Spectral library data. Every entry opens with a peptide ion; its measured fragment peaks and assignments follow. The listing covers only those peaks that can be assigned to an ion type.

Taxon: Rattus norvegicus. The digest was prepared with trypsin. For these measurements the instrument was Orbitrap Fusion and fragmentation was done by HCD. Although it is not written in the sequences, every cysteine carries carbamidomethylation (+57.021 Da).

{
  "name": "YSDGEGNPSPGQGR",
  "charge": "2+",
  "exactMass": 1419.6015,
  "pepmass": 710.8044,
  "msms": [[136.076,0.253,"Y immonium"],[175.119,0.015,"y1"],[185.094,0.015,"PS internal"],[187.071,0.031,"GE internal"],[223.107,0.077,"a2"],[232.140,0.043,"y2"],[233.092,0.017,"b2-H2O"],[244.093,0.015,"GEG internal"],[251.102,0.061,"b2"],[260.087,0.018,"SDG internal"],[302.100,0.022,"DGE internal"],[348.119,0.035,"b3-H2O"],[349.682,0.028,"y7^2"],[366.130,0.023,"b3"],[389.132,0.032,"SDGE internal"],[417.221,0.045,"y4"],[423.155,0.023,"b4"],[514.273,0.340,"y5"],[524.200,0.030,"a5"],[534.183,0.028,"b5-H2O"],[552.191,0.030,"b5"],[591.207,0.021,"b6-H2O"],[601.304,0.074,"y6"],[629.278,0.014,"y13^2"],[680.348,0.017,"y7-H2O"],[681.336,0.032,"y7-NH3"],[698.357,1.000,"y7"],[705.252,0.022,"b7-H2O"],[706.232,0.063,"b7-NH3"],[723.254,0.069,"b7"],[812.398,0.103,"y8"],[869.420,0.316,"y9"],[889.326,0.018,"b9-H2O"],[890.319,0.019,"b9-NH3"],[907.344,0.022,"b9"],[998.461,0.047,"y10"],[1038.472,0.016,"y11-NH3"],[1055.489,0.094,"y11"],[1170.520,0.096,"y12"],[1257.537,0.044,"y13"]]
}
Certainty: high

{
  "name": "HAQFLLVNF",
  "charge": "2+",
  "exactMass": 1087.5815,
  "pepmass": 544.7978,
  "msms": [[120.081,1.000,"F immonium"],[166.086,0.205,"y1"],[214.120,0.223,"VN internal"],[263.104,0.432,"y2-NH3"],[280.128,0.341,"y2"],[299.165,0.200,"b5^2"],[484.231,0.292,"b4"],[597.312,0.869,"b5"],[710.400,0.919,"b6"],[809.482,0.227,"b7"]]
}
Certainty: high

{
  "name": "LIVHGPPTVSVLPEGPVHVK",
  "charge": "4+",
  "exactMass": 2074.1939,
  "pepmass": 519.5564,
  "msms": [[110.071,0.079,"H immonium"],[147.113,0.106,"y1"],[159.113,0.118,"VS-CO internal"],[187.108,0.261,"VS internal"],[199.108,0.133,"PT internal"],[199.181,0.250,"a2"],[227.104,0.128,"PE internal"],[227.175,0.114,"b2"],[246.180,0.099,"y2"],[300.186,0.080,"b6-H2O^2"],[318.696,0.107,"y6^2"],[383.238,0.145,"y3"],[431.742,0.821,"y8^2"],[463.302,0.077,"b4"],[488.286,0.168,"y9^2"],[492.290,0.240,"b10-H2O^2"],[501.290,0.081,"b10^2"],[541.817,0.093,"b11-H2O^2"],[579.371,0.089,"y5"],[636.383,0.471,"y6"],[765.424,0.234,"y7"],[797.467,0.277,"b16^2"],[815.482,0.147,"b8"],[862.477,1.000,"y8"],[975.566,0.087,"y9"],[983.564,0.302,"b10-H2O"],[1100.661,0.145,"b11"]]
}
Certainty: high

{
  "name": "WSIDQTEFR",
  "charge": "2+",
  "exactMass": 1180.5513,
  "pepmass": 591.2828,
  "msms": [[120.081,0.039,"F immonium"],[159.092,1.000,"W immonium"],[173.129,0.043,"SI-CO internal"],[175.119,0.083,"y1"],[201.124,0.036,"SI internal"],[244.093,0.037,"DQ internal"],[246.123,0.125,"a2"],[256.108,0.149,"b2-H2O"],[274.118,0.251,"b2"],[305.161,0.020,"y2-NH3"],[322.187,0.209,"y2"],[369.191,0.050,"b3-H2O"],[389.675,0.020,"y6-NH3^2"],[451.230,0.103,"y3"],[502.228,0.034,"b4"],[534.270,0.019,"y4-H2O"],[552.277,0.277,"y4"],[613.264,0.018,"b5-NH3"],[662.328,0.044,"y5-H2O"],[663.312,0.108,"y5-NH3"],[680.335,0.382,"y5"],[777.357,0.019,"y6-H2O"],[778.334,0.074,"y6-NH3"],[795.362,0.808,"y6"],[891.427,0.030,"y7-NH3"],[908.446,0.656,"y7"],[995.478,0.851,"y8"]]
}
Certainty: high

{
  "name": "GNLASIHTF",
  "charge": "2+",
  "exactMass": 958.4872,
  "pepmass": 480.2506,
  "msms": [[110.071,0.265,"H immonium"],[144.077,0.078,"a2"],[155.045,0.231,"b2-NH3"],[157.133,0.063,"LA-CO internal"],[166.087,0.028,"y1"],[172.071,1.000,"b2"],[185.129,0.058,"LA internal"],[239.114,0.122,"HT internal"],[251.150,0.061,"IH internal"],[257.160,0.085,"a3"],[267.133,0.071,"y2"],[268.130,0.075,"b3-NH3"],[285.156,0.252,"b3"],[320.171,0.053,"SIH-H2O internal"],[338.183,0.199,"SIH internal"],[356.192,0.023,"b4"],[386.181,0.222,"y3-H2O"],[404.193,0.369,"y3"],[409.219,0.157,"ASIH internal"],[439.231,0.147,"SIHT internal"],[499.268,0.043,"y4-H2O"],[517.279,0.056,"y4"],[586.298,0.141,"y5-H2O"],[604.308,0.397,"y5"],[657.335,0.176,"y6-H2O"],[675.346,0.432,"y6"],[770.420,0.067,"y7-H2O"],[788.427,0.134,"y7"]]
}
Certainty: high

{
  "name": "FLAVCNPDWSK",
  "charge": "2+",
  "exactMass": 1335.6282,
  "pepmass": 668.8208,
  "msms": [[120.081,0.731,"F immonium"],[133.042,0.094,"C(cam) immonium"],[147.114,0.069,"y1"],[233.165,1.000,"a2"],[234.144,0.071,"y2"],[261.160,0.725,"b2"],[332.196,0.333,"b3"],[420.225,0.108,"y3"],[632.304,0.406,"y5"],[746.344,0.270,"y6"],[889.363,0.072,"y7-NH3"],[906.375,0.760,"y7"],[1005.442,0.420,"y8"],[1076.483,0.881,"y9"]]
}
Certainty: high